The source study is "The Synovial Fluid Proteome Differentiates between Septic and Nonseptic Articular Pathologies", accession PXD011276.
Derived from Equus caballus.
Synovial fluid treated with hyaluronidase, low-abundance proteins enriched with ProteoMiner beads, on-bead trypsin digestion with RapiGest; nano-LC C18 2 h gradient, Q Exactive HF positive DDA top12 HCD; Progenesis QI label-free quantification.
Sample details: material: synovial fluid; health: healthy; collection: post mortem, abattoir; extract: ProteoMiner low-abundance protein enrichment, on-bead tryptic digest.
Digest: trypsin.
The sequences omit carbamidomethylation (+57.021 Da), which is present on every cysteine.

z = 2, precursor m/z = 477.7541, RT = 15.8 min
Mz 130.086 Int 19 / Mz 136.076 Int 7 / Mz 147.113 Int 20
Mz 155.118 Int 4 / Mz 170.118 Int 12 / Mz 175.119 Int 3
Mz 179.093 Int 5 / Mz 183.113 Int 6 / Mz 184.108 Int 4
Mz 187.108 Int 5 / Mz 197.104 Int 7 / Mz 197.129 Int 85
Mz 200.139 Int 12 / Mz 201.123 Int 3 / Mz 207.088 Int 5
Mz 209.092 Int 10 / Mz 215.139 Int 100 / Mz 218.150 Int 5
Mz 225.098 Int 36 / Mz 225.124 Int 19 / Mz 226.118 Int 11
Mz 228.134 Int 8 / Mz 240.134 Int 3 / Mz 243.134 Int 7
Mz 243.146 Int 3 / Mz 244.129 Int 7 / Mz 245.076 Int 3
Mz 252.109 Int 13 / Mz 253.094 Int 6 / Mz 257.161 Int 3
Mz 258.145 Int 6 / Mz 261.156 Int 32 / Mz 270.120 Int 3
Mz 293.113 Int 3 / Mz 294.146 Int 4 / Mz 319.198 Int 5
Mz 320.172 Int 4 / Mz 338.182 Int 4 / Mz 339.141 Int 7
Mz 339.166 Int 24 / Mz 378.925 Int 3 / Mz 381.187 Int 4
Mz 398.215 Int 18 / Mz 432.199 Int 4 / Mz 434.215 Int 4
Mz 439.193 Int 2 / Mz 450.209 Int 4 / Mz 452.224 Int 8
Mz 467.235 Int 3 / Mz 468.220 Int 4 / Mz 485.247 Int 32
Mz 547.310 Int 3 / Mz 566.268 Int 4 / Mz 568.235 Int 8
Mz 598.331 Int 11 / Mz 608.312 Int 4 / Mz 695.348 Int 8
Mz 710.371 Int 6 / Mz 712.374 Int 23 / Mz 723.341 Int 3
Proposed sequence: EINLSHNK (confident, 99%)
Chemical formula: C40H67N13O14
Calculated monoisotopic mass: 953.4930 Da
Explained intensity: 66%
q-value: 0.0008
Organism: Equus caballus
Precursor neutral mass: 953.494 Da
Order taken from the database: E1-I2
Annotation:
130.086: y1-NH3
147.113: y1
183.113: LS-H2O internal
197.104: SH-CO internal
200.139: IN-CO internal
201.123: LS internal
207.088: SH-H2O internal
215.139: a2
225.098: SH internal
225.124: b2-H2O
228.134: IN internal
243.134: b2
243.146: y2-H2O
244.129: y2-NH3
252.109: HN internal
261.156: y2
320.172: LSH-H2O internal
338.182: LSH internal
339.141: SHN internal
339.166: b3-H2O
381.187: y3-NH3
398.215: y3
452.224: NLSH internal
467.235: y4-H2O
468.220: y4-NH3
485.247: y4
598.331: y5
695.348: y6-NH3
712.374: y6